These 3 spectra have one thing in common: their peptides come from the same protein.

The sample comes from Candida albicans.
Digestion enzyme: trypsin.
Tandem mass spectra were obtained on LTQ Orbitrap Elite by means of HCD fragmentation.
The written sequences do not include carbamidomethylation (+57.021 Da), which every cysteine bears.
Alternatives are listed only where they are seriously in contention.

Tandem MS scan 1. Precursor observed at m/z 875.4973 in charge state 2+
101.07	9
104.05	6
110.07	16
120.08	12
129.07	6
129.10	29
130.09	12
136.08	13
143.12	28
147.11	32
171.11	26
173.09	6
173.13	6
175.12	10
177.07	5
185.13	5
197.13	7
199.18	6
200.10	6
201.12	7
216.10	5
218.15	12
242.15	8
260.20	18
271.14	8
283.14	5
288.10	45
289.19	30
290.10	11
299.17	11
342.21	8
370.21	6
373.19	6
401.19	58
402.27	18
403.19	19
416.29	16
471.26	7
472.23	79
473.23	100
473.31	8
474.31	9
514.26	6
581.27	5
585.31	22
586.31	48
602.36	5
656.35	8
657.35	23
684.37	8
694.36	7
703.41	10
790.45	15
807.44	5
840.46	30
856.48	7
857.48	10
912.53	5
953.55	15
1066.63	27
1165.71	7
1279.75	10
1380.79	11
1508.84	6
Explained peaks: 147.11 = y1; 260.20 = y2; 416.29 = y4; 602.36 = y6; 703.41 = y7; 840.46 = y8; 953.55 = y9; 1066.63 = y10; 1279.75 = y12; 1380.79 = y13; 790.45 = y16++; 171.11 = b2; 242.15 = b3; 299.17 = b4; 370.21 = b5; 471.26 = b6; 585.31 = b7; 684.37 = b8; 129.10 = y1-H2O; 130.09 = y1-NH3; 143.12 = a2; 342.21 = a5; 200.10 = int AGA; 110.07 = immonium H
ID: AVAGATNVLIHTADGVLK 99%

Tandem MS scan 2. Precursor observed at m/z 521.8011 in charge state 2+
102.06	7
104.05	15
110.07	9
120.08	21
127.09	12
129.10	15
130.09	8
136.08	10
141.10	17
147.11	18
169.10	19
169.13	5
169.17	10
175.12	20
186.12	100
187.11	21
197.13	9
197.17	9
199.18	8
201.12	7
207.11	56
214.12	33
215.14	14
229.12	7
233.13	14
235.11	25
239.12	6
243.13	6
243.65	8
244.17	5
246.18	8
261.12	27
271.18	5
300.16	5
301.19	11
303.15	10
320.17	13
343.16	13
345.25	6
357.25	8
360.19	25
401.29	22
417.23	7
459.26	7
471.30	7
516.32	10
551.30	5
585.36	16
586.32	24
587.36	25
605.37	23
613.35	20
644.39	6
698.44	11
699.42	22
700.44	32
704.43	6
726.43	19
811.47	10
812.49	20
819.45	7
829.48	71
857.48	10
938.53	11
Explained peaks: 175.12 = y1; 401.29 = y3; 516.32 = y4; 587.36 = y5; 700.44 = y6; 829.48 = y7; 214.12 = b2; 343.16 = b3; 271.18 = y2-NH3; 811.47 = y7-H2O; 186.12 = a2; 300.16 = int LAD; 102.06 = immonium E
ID: NVELADLIR 99%

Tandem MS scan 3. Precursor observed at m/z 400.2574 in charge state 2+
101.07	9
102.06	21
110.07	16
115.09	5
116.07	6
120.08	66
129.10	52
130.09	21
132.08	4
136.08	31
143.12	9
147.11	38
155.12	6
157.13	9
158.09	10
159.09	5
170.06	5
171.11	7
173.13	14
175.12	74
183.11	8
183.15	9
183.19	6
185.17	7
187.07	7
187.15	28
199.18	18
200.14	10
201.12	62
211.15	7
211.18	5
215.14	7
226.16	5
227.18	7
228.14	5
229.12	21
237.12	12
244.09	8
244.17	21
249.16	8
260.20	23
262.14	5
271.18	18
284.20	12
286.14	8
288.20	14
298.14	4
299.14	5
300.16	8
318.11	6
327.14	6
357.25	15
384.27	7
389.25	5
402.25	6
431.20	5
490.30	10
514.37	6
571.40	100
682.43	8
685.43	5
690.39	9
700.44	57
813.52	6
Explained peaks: 175.12 = y1; 288.20 = y2; 514.37 = y4; 571.40 = y5; 700.44 = y6; 229.12 = b2; 286.14 = b3; 158.09 = y1-NH3; 271.18 = y2-NH3; 384.27 = y3-NH3; 682.43 = y6-H2O; 201.12 = a2; 284.20 = int GLL; 300.16 = int EGL; 102.06 = immonium E
ID: VEGLLIR 95%

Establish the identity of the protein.
Sla2p (SLA2, A0A1D8PRF5).

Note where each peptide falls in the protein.
NVELADLIR (502-510), AVAGATNVLIHTADGVLK (919-936), VEGLLIR (994-1000).

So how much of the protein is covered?
3% of the sequence (34 out of 1063 residues).